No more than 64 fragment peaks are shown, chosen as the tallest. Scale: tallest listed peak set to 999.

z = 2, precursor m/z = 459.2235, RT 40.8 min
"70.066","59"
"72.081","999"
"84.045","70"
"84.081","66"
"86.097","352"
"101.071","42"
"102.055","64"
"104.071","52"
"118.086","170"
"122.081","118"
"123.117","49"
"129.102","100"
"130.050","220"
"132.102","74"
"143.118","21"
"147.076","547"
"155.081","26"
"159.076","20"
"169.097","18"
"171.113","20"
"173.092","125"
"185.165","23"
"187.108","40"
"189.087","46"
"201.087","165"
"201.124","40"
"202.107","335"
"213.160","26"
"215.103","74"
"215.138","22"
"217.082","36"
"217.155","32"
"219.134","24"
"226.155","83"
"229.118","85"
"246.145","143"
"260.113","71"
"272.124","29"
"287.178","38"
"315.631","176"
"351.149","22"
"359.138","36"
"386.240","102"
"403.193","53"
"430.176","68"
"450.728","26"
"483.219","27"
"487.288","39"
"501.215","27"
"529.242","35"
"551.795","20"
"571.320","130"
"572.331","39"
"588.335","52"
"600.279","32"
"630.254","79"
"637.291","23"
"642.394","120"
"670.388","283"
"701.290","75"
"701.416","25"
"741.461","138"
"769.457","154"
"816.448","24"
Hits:
1) AEAPNM[Oxidation]AVV, probability 99%
Monoisotopic mass: 916.4324 Da; Measured neutral mass: 916.432 Da
Explained peaks: P immonium at 70.066, V immonium at 72.081, E-H2O immonium at 84.045, E immonium at 102.055, y1 at 118.086, a2 at 173.092, b2 at 201.087, y2 at 217.155, b3 at 272.124, internal PNM[Oxidation] at 359.138, internal APNM[Oxidation] at 430.176, b5 at 483.219, internal PNM[Oxidation]AV at 529.242, b6 at 630.254, b7-CH4SO at 637.291, b7 at 701.290

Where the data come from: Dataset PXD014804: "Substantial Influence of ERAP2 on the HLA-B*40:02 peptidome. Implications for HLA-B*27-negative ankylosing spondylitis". The sample was sourced from Homo sapiens. The study asks how the aminopeptidase ERAP2 shapes the peptide repertoire presented by HLA-B*40:02, an MHC class I allele linked to ankylosing spondylitis. HLA-B*40:02-bound peptides from wild-type and CRISPR ERAP2-knockout C1R-B*40:02 transfectant cells were compared by label-free quantitative LC-MS/MS, with three independent preparations per cell line. Recorded for this sample: strain: HMy2.C1R transfected with HLA-B*40:02; material: B lymphoblastoid cells; extract: HLA class I-bound peptides (W6/32 immunoaffinity, acid elution). There was no protease digestion in this experiment. MS2 spectra: HCD, acquired on Q Exactive.